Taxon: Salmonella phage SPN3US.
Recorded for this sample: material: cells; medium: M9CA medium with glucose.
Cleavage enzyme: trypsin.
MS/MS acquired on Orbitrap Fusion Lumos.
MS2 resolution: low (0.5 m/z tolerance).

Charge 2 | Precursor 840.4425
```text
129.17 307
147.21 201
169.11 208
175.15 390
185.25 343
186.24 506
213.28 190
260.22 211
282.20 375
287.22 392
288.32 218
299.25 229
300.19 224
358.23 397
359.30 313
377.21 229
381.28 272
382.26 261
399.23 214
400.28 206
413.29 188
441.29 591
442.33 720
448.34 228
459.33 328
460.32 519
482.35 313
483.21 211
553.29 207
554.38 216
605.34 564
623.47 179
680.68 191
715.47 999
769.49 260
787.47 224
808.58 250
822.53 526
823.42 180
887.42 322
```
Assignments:
- y1, 175.15
- b2-NH3, 282.20
- b2, 299.25
- y7++, 358.23
- y4-H2O, 442.33
- y4, 460.32
- y7, 715.47
- y9, 887.42
Peptide: IK[Carbamidomethyl]YAM[Oxidation]IGDPTGALTR (40%) / something else (60%)
Precursor neutral mass: 1678.870 Da